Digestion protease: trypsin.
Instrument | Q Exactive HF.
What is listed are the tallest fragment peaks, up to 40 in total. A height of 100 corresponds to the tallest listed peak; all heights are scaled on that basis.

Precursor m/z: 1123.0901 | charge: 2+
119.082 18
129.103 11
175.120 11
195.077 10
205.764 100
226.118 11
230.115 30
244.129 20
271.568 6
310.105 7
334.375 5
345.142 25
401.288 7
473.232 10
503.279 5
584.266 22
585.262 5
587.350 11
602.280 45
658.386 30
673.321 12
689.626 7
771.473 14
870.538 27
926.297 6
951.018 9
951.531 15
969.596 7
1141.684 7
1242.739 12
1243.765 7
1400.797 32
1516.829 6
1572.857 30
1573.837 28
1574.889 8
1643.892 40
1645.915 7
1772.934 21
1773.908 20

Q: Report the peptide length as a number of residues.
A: Peptide length = 22 residues.

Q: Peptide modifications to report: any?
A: No, none.

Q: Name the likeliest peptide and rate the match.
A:
1. TQDKEAGDGTTTAVVIAGELLR | high, 99%

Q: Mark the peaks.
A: 175.120 = y1; 401.288 = y3; 587.350 = y5; 658.386 = y6; 771.473 = y7; 870.538 = y8; 969.596 = y9; 1141.684 = y11; 1242.739 = y12; 1400.797 = y14; 1572.857 = y16; 1643.892 = y17; 1772.934 = y18; 951.018 = y19 2+; 230.115 = b2; 345.142 = b3; 473.232 = b4; 602.280 = b5; 673.321 = b6; 584.266 = b5-H2O; 585.262 = b5-NH3; 244.129 = internal DK

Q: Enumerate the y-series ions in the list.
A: y1, y3, y5, y6, y7, y8, y9, y11, y12, y14, y16, y17, y18 and y19.

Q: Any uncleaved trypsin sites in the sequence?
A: The count is 1, after K4.

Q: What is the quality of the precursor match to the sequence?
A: The m/z calculates to 1123.0872, so the error is +2.6 ppm.

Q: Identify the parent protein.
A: Thermosome subunit (PFDSM3638_09940, A0A5C0XS07), residues 88 to 109.